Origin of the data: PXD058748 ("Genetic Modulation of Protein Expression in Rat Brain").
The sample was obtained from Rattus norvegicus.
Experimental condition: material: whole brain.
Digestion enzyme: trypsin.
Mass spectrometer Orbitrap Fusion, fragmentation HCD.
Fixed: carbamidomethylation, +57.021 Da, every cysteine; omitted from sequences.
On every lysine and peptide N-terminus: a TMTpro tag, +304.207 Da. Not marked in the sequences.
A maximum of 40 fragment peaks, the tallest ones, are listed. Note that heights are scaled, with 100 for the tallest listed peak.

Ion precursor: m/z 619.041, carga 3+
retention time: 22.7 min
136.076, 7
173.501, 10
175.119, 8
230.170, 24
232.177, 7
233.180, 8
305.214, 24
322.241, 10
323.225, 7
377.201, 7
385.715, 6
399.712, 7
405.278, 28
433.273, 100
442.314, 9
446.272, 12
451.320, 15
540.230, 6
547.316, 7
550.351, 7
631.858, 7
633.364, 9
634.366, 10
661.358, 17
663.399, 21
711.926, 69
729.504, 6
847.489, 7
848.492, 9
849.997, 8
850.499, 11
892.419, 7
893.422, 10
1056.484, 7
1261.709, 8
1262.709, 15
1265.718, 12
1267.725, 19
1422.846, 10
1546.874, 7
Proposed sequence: QPPETDKK
Probability correct: 99%
Alternatives: none in contention
Explained intensity: 50%; Cleavages seen: 5 of 7; From protein: Protein LYRIC (Mtdh, Q9Z1W6); Observed mass: 1854.101 Da; Order not shown by the fragments: P3-E4, T5-D6
Fragment ions:
mz,ion
305.214,whole tag
405.278,a1
433.273,b1
442.314,y2^2
451.320,y1
540.230,int PPETD
550.351,y4^2
663.399,y6^2
711.926,y7^2
1422.846,y7